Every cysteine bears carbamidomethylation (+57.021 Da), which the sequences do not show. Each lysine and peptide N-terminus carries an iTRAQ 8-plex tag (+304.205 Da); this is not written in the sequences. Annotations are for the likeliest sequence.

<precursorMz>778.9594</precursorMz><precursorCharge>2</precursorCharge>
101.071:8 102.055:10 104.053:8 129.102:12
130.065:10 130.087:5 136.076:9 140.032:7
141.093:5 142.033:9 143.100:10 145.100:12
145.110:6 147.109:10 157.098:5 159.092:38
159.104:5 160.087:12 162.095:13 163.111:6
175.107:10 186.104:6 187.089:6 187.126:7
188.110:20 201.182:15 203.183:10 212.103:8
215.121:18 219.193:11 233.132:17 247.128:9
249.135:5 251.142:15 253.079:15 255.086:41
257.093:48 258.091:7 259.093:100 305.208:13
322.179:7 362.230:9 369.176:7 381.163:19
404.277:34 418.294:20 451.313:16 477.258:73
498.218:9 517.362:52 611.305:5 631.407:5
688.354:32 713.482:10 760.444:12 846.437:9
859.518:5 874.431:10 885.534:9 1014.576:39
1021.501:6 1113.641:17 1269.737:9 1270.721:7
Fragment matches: imm E (102.055); y_2-H2O (157.098); y_2 (175.107); cleaved tag (305.208); b_1 (404.277); b_2 (517.362); b_4 (713.482); b_6 (885.534); b_7 (1014.576); b_8 (1113.641); b_10 (1269.737)
Plausible peptides:
1. VLPVGDEVVGIVG, 0.99
Formula: C64[13C]7H121N16[15N]O21; Calculated mass: 1555.9128 Da; Mass error: -5.5 ppm; Share of listed intensity explained: 21%; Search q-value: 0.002; Protein match: 5'-nucleotidase (NT5E, P21589); Location: 163-175; Protein's organism: Homo sapiens; Measured neutral mass: 1555.904 Da

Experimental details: Organism of origin: Homo sapiens. Experimental condition: material: uterosacral ligament connective tissue. Digestion was done with trypsin. Spectra were acquired on Q Exactive.